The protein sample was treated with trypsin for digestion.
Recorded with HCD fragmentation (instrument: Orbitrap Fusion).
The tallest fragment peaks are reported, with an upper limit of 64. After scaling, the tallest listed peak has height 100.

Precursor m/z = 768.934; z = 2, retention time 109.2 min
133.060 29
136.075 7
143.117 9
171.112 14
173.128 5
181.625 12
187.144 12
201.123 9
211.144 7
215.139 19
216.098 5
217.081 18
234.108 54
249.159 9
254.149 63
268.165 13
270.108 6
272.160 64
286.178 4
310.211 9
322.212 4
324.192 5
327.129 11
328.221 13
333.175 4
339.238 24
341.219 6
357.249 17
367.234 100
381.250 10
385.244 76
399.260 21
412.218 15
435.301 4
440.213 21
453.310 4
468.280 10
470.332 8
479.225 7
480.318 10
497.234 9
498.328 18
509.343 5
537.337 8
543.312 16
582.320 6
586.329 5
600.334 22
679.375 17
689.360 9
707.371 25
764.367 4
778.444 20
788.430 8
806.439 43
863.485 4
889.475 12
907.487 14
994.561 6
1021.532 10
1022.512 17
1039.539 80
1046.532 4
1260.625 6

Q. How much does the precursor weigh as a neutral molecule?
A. 1535.853 Da, i.e. (m/z − 1.00728) × 2.

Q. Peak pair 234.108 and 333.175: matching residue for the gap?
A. The two peaks differ by 99.067; this matches valine (V), residue mass 99.068.

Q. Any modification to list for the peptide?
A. No reportable modification.

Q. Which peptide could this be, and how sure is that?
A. {"AVTLIPGDGIGPLVTN": "very high, 99%"}

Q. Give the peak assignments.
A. y(1)+ +N at 133.060, y(2)+ +T at 234.108, y(3)+ +V at 333.175, y(5)+ +PL at 543.312, y(6)+ +G at 600.334, y(11)+ at 1039.539, b(2)+ +AV at 171.112, b(3)+ +T at 272.160, b(4)+ +L at 385.244, b(5)+ +I at 498.328, b(11)+ at 994.561, y(2)-H2O+ at 216.098, y(2)-NH3+ at 217.081, y(6)-H2O+ at 582.320, y(11)-H2O+ at 1021.532, y(11)-NH3+ at 1022.512, b(3)-H2O+ at 254.149, b(4)-H2O+ at 367.234, b(5)-H2O+ at 480.318, b(9)-H2O+ at 806.439, a(2)+ at 143.117, a(4)+ at 357.249, a(5)+ at 470.332, VT-CO internal at 173.128, TL-CO internal at 187.144, VT internal at 201.123, IP internal at 211.144, TL internal at 215.139, IPG internal at 268.165, PGD internal at 270.108, PLV internal at 310.211, PGDG internal at 327.129, TLI internal at 328.221, LIPG internal at 381.250, PGDGI internal at 440.213, PGDGIG internal at 497.234